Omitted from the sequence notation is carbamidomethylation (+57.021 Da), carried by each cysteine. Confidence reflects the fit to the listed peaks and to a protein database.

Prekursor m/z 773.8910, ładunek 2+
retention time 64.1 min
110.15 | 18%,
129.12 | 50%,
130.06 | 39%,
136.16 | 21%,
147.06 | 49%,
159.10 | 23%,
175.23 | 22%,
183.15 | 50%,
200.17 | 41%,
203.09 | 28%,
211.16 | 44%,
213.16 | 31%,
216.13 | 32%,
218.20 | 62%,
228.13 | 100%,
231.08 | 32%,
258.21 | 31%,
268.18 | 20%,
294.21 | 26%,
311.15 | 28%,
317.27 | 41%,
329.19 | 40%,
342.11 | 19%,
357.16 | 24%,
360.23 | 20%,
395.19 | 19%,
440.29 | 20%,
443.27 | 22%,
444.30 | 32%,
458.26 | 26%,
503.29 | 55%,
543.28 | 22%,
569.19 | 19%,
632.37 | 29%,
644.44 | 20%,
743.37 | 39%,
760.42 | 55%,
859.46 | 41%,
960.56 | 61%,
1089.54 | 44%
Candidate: LNTEETVQEWVAK - confident
Mods: none
Explained intensity: 59%
Measured neutral mass: 1545.767 Da
Residues the ladder does not order: L1-N2
Annotated peaks: y1 +K at 147.06; y2 +A at 218.20; y3 +V at 317.27; y4 +W at 503.29; y5 +E at 632.37; y6 +Q at 760.42; y7 +V at 859.46; y8 +T at 960.56; y9 +E at 1089.54; b2 +LN at 228.13; b3 +T at 329.19; b4 +E at 458.26; y1-H2O at 129.12; b2-NH3 at 211.16; b3-H2O at 311.15; b4-H2O at 440.29; b5-H2O at 569.19; a2 at 200.17; imm W at 159.10

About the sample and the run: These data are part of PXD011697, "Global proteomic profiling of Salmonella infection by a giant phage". Peptides were generated by digestion with trypsin. The peptides were measured on Orbitrap Fusion Lumos. Low-resolution MS/MS; allow 0.5 m/z on fragment masses.